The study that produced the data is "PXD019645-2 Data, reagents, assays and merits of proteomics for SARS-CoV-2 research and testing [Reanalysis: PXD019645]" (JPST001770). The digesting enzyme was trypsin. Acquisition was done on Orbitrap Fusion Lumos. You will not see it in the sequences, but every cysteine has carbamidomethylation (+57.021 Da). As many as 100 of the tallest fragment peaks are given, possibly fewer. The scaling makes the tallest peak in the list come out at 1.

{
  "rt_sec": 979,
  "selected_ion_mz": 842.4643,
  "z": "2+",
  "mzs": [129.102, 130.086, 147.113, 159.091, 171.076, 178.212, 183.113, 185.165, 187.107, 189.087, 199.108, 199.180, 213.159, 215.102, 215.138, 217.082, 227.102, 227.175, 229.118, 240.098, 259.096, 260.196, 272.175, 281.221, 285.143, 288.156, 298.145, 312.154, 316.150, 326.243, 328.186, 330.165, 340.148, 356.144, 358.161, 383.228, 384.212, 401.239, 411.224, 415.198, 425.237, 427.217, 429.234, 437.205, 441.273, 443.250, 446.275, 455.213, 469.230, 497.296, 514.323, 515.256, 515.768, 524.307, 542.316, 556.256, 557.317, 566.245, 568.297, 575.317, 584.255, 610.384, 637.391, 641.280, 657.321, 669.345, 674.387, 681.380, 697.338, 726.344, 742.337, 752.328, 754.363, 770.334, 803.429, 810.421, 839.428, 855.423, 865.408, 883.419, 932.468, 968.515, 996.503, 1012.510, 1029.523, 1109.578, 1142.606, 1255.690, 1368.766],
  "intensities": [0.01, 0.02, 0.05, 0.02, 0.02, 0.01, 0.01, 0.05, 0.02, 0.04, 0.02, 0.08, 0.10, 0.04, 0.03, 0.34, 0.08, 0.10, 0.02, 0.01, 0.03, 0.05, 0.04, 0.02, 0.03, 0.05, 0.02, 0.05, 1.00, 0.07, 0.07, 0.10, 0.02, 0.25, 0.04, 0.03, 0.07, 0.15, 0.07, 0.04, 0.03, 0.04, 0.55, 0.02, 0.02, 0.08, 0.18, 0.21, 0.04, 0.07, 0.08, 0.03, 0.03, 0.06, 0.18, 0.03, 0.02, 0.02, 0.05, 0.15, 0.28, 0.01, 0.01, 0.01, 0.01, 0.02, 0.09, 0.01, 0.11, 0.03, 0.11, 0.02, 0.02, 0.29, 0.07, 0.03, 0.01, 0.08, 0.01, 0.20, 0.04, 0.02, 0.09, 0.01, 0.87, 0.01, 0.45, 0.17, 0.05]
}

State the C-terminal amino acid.
Lysine (K).

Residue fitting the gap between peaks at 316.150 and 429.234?
Subtraction gives 113.084, which matches the residue mass of leucine or isoleucine (L/I) (113.084).

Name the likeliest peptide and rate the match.
TDVLILPEEVEWIK, probability 99%

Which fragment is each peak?
129.102 y1-H2O | 130.086 y1-NH3 | 147.113 y1 | 159.091 W immonium | 185.165 internal-VL-CO | 187.107 internal-DV-CO | 189.087 a2 | 199.108 internal-PE-CO | 199.180 internal-LI-CO | 213.159 internal-VL | 215.102 internal-DV | 217.082 b2 | 227.102 internal-PE | 227.175 internal-LI | 229.118 internal-EV | 260.196 y2 | 288.156 a3 | 316.150 b3 | 326.243 internal-VLI | 328.186 internal-DVL | 340.148 internal-EEV-H2O | 356.144 internal-PEE | 358.161 internal-EEV | 401.239 a4 | 411.224 b4-H2O | 415.198 internal-VEW | 429.234 b4 | 441.273 internal-DVLI | 446.275 y3 | 455.213 internal-PEEV | 469.230 internal-LPEE | 514.323 a5 | 524.307 b5-H2O | 542.316 b5 | 575.317 y4 | 584.255 internal-PEEVE | 637.391 b6-H2O | 674.387 y5 | 770.334 internal-PEEVEW | 803.429 y6 | 932.468 y7 | 1029.523 y8 | 1142.606 y9 | 1255.690 y10 | 1368.766 y11